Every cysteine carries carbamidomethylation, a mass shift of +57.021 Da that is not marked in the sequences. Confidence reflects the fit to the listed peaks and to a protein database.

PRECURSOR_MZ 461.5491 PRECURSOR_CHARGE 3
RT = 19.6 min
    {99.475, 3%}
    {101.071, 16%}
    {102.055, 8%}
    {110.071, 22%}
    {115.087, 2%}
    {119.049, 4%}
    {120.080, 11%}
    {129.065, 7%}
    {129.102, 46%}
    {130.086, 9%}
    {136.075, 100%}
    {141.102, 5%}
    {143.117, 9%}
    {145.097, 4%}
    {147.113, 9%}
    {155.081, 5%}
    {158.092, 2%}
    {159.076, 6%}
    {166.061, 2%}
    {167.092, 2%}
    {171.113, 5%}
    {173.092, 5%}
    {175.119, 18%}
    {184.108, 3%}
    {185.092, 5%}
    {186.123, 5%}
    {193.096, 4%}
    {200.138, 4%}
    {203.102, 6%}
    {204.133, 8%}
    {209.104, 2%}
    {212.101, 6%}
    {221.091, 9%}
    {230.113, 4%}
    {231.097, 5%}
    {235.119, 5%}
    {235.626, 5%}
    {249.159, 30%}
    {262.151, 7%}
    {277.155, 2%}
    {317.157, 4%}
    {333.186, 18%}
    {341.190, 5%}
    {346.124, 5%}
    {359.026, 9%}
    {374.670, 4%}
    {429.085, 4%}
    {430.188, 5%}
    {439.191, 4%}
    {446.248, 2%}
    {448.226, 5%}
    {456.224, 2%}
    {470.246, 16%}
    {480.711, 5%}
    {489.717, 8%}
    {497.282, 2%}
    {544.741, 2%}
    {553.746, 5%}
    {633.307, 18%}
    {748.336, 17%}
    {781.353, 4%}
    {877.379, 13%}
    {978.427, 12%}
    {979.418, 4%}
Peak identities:
mz,ion
175.119,y1
262.151,y2
333.186,y3
470.246,y4
235.626,y4^2
633.307,y5
317.157,y5^2
748.336,y6
374.670,y6^2
877.379,y7
439.191,y7^2
978.427,y8
489.717,y8^2
553.746,y10^2
277.155,b2
158.092,y1-NH3
430.188,y7-H2O^2
480.711,y8-H2O^2
544.741,y10-H2O^2
249.159,a2
101.071,internal-GA-CO
129.065,internal-GA
145.097,internal-AT-CO
155.081,internal-AT-H2O
159.076,internal-AS
173.092,internal-AT
193.096,internal-YG-CO
203.102,internal-TE-CO
209.104,internal-HA
212.101,internal-GAT-H2O
221.091,internal-YG
230.113,internal-GAT
231.097,internal-TE
346.124,internal-TED
102.055,E immonium
110.071,H immonium
136.075,Y immonium
Sequence: LYGATEDYHASR [99%]
Calculated mass: 1381.6262 Da; Precursor error: -0.6 ppm; Cleavages seen: 9 of 11; Organism: Phaeodactylum tricornutum; Neutral mass: 1381.625 Da

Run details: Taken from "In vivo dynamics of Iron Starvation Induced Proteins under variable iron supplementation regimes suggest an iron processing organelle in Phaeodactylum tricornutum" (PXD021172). Taxonomy: Phaeodactylum tricornutum. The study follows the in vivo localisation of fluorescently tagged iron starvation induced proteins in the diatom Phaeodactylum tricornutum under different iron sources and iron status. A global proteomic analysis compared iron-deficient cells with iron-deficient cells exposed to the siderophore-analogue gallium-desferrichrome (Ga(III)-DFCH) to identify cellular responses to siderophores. Sample details: material: cells. Digestion protease: trypsin. Data acquired on Q Exactive Plus.